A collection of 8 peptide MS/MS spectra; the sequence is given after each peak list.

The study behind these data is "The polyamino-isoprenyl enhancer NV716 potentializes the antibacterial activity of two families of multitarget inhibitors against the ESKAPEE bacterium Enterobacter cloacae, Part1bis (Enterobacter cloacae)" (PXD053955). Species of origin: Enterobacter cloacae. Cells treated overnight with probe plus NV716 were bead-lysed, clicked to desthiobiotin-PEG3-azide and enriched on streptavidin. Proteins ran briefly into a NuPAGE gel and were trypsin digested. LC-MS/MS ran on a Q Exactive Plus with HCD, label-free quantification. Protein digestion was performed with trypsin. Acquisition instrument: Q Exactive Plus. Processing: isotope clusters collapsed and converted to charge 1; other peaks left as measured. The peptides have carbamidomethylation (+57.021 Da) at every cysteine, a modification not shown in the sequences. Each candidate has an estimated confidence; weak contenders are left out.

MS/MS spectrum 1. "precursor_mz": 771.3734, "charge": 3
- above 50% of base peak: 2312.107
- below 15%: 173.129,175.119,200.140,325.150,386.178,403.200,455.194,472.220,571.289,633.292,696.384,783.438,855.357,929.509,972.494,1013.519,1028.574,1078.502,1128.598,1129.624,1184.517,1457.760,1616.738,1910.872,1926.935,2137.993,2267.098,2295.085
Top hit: RNDENPEITDRFEFFIGGR (90%)
Intensity explained: 80%
Marked peaks:
m/z 2312.107: prec
m/z 1128.598: y9
m/z 1457.760: y12
m/z 1184.517: b10
m/z 1926.935: y16
m/z 1910.872: b15
m/z 1078.502: y18 2+
m/z 175.119: y1
m/z 855.357: b7
m/z 386.178: b3
m/z 2137.993: b18
m/z 1616.738: b13
m/z 972.494: y8
m/z 696.384: y6

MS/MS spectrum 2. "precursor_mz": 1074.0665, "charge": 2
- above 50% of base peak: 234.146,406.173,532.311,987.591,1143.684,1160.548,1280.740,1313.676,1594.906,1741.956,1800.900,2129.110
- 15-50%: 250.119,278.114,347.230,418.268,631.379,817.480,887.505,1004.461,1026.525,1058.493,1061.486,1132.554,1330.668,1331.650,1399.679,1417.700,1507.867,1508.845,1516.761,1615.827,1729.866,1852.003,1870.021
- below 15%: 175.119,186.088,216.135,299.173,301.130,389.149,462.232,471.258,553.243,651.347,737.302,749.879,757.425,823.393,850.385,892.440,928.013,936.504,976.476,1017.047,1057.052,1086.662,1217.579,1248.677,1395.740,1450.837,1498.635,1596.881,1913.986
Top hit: NYQFSGGLHGVGISVVNALSK (99%)
Intensity explained: 75%
Marked peaks:
m/z 1143.684: y12
m/z 1594.906: y17
m/z 1800.900: b18
m/z 1741.956: y18
m/z 406.173: b3
m/z 234.146: y2
m/z 987.591: y10
m/z 1280.740: y13
m/z 1160.548: b11
m/z 532.311: y5
m/z 1004.461: b9
m/z 1615.827: b16
m/z 817.480: y8
m/z 347.230: y3
m/z 250.119: a2
m/z 418.268: y4
m/z 1516.761: b15
m/z 1399.679: b14-H2O
m/z 1061.486: b10
m/z 631.379: y6
m/z 278.114: b2
m/z 1870.021: y19
m/z 1852.003: y19-H2O
m/z 1330.668: b13
m/z 1132.554: a11
m/z 1729.866: b17
m/z 1417.700: b14
m/z 1507.867: y16
m/z 1450.837: y15
m/z 1086.662: y11
m/z 553.243: b4
m/z 1217.579: b12
m/z 850.385: b8-NH3
m/z 1913.986: b19
m/z 1017.047: y20 2+
m/z 216.135: y2-H2O
m/z 389.149: b3-NH3
m/z 299.173: internal NAL
m/z 737.302: b7-NH3
m/z 749.879: b15-H2O 2+
m/z 186.088: internal NA
m/z 892.440: b18-NH3 2+

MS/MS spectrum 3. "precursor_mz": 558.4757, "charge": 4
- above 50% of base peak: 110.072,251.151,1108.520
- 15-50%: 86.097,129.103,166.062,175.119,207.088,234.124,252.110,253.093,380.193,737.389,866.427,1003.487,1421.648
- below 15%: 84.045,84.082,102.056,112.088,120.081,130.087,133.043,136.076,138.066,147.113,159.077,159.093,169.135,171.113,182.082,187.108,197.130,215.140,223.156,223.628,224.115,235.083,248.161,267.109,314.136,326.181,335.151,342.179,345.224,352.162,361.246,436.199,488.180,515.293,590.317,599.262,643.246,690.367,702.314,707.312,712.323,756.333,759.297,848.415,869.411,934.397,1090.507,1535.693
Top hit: HKSDTSPLDSECDCYTCR (90%)
Intensity explained: 25%
Marked peaks:
m/z 110.072: Imm-H
m/z 175.119: y1
m/z 86.097: Imm-L/I
m/z 136.076: Imm-Y
m/z 133.043: Imm-C(cam)
m/z 84.082: Imm-K-NH3
m/z 436.199: y3
m/z 599.262: y4
m/z 102.056: Imm-E
m/z 759.297: y5
m/z 84.045: Imm-E-H2O
m/z 112.088: Imm-R-NH3
m/z 335.151: y2

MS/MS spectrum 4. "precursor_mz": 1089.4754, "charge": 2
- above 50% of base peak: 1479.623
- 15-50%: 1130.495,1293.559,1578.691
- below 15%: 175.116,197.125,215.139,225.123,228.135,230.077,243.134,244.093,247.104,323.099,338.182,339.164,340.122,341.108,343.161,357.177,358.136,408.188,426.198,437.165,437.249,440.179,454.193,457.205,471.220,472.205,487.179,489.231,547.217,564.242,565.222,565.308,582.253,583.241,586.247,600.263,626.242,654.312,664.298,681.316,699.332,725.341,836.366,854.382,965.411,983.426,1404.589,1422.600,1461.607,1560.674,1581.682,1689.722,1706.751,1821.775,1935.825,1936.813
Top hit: EINDQVGEYFEECQVYR (99%)
Intensity explained: 91%
Marked peaks:
m/z 1479.623: y11
m/z 1293.559: y9
m/z 1578.691: y12
m/z 1130.495: y8
m/z 983.426: y7
m/z 358.136: internal NDQ
m/z 454.193: b4-H2O
m/z 854.382: y6
m/z 1422.600: y10
m/z 725.341: y5
m/z 681.316: b6-H2O
m/z 1821.775: y14
m/z 338.182: y2
m/z 339.164: b3-H2O
m/z 1461.607: y11-H2O
m/z 1706.751: y13
m/z 600.263: b5
m/z 215.139: a2
m/z 230.077: internal ND
m/z 472.205: b4
m/z 582.253: b5-H2O
m/z 1689.722: y13-NH3
m/z 699.332: b6
m/z 471.220: internal INDQ
m/z 457.205: internal NDQV
m/z 583.241: b5-NH3
m/z 437.249: y3
m/z 225.123: b2-H2O
m/z 244.093: internal DQ
m/z 565.308: y4
m/z 243.134: b2
m/z 343.161: internal IND
m/z 1404.589: y10-H2O
m/z 357.177: b3
m/z 1560.674: y12-H2O
m/z 1936.813: y15 isotope
m/z 228.135: internal IN
m/z 965.411: y7-H2O
m/z 440.179: internal EYF
m/z 836.366: y6-H2O
m/z 1935.825: y15

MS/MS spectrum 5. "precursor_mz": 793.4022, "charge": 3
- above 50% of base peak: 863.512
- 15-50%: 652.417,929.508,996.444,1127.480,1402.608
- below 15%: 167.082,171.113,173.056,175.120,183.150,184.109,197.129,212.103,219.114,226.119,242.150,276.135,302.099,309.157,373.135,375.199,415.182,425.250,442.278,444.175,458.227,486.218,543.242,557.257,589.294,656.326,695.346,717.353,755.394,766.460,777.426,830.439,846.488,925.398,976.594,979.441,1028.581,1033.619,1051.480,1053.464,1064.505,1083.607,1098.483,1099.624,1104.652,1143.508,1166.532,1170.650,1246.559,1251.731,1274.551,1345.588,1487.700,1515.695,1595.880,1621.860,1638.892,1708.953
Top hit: ASSIEHDGQAMFAGLPNPLPVAR (99%)
Intensity explained: 67%
Marked peaks:
m/z 863.512: y8
m/z 652.417: y6
m/z 996.444: b10
m/z 1127.480: b11
m/z 1402.608: b14
m/z 1033.619: y10
m/z 442.278: y4
m/z 212.103: internal PN
m/z 1515.695: b15
m/z 925.398: b9
m/z 1274.551: b12
m/z 766.460: y7
m/z 1104.652: y11
m/z 175.120: y1
m/z 1345.588: b13
m/z 1638.892: y16
m/z 276.135: internal FAG
m/z 309.157: internal PNP
m/z 1487.700: a15
m/z 1251.731: y12
m/z 846.488: y8-NH3
m/z 173.056: internal DG
m/z 976.594: y9
m/z 184.109: internal PN-CO
m/z 219.114: internal FA
m/z 1246.559: a12
m/z 425.250: y4-NH3
m/z 242.150: internal AGL
m/z 197.129: internal PV
m/z 1621.860: y16-NH3
m/z 171.113: internal GL

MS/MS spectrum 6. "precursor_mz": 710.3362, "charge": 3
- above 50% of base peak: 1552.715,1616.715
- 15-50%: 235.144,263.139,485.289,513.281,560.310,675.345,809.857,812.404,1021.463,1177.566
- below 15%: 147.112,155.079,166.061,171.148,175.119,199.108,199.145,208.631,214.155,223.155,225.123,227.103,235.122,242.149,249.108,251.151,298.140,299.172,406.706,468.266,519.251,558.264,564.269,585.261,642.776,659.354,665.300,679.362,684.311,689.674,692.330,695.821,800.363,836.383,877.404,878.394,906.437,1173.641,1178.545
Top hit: VYLHPEACSM(ox)IHDSALNR (90%)
Intensity explained: 67%
Marked peaks:
m/z 1552.715: y14-CH4SO
m/z 1616.715: y14
m/z 812.404: y7
m/z 675.345: y6
m/z 235.144: a2
m/z 485.289: a4
m/z 560.310: y5
m/z 263.139: b2
m/z 513.281: b4
m/z 406.706: y7 2+
m/z 251.151: internal LH
m/z 175.119: y1
m/z 298.140: internal PEA
m/z 223.155: internal LH-CO
m/z 695.821: y12 2+
m/z 227.103: internal PE
m/z 199.108: internal PE-CO
m/z 800.363: y14-NH3 2+
m/z 299.172: internal ALN
m/z 877.404: y15 2+
m/z 585.261: y15 3+

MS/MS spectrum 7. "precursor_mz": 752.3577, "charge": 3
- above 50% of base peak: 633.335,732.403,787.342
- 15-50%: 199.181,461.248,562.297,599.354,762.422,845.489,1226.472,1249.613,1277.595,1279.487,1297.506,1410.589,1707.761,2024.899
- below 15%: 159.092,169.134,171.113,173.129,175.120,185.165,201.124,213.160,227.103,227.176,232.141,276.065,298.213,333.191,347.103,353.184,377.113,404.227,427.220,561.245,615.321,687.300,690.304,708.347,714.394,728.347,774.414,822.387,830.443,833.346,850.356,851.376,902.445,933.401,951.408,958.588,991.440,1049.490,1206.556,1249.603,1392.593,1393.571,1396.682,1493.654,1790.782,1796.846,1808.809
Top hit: LTGDNGEYTCDALIVATGASAR (99%)
Intensity explained: 61%
Marked peaks:
m/z 732.403: y8
m/z 633.335: y7
m/z 1297.506: b12
m/z 562.297: y6
m/z 845.489: y9
m/z 461.248: y5
m/z 1226.472: b11
m/z 1410.589: b13
m/z 1279.487: b12-H2O
m/z 199.181: internal LI-CO
m/z 175.120: y1
m/z 933.401: b9-H2O
m/z 227.176: internal LI
m/z 951.408: b9
m/z 615.321: y7-H2O
m/z 714.394: y8-H2O
m/z 1393.571: b13-NH3
m/z 404.227: y4
m/z 687.300: b7
m/z 850.356: b8
m/z 276.065: internal CD
m/z 377.113: internal TCD
m/z 171.113: internal VA
m/z 185.165: internal IV-CO
m/z 298.213: internal ALI
m/z 1392.593: b13-H2O
m/z 347.103: internal CDA
m/z 213.160: internal IV
m/z 333.191: y3

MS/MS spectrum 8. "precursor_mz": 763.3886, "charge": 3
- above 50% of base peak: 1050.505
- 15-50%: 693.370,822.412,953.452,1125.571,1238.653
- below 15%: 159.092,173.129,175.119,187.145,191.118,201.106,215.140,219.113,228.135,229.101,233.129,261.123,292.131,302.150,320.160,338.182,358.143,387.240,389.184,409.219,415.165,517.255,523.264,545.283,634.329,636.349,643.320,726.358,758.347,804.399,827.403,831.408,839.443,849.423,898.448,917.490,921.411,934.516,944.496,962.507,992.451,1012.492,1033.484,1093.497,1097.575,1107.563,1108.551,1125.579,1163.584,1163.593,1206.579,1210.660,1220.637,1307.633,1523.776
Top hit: LNATPHGASLYLPMEGLNAYR (99%)
Intensity explained: 77%
Marked peaks:
m/z 1050.505: y9
m/z 1125.571: b11
m/z 822.412: y7
m/z 693.370: y6
m/z 953.452: y8
m/z 1238.653: b12
m/z 962.507: b10
m/z 1097.575: a11
m/z 944.496: b10-H2O
m/z 201.106: internal PM-CO
m/z 229.101: internal PM
m/z 849.423: b9
m/z 523.264: y4
m/z 358.143: internal PME
m/z 175.119: y1
m/z 1163.584: y10
m/z 1210.660: a12
m/z 934.516: a10
m/z 831.408: b9-H2O
m/z 804.399: y7-H2O
m/z 1108.551: b11-NH3
m/z 1033.484: y9-NH3
m/z 636.349: y5
m/z 228.135: b2
m/z 1220.637: b12-H2O
m/z 1107.563: b11-H2O
m/z 409.219: y3
m/z 338.182: y2
m/z 415.165: internal PMEG
m/z 634.329: b6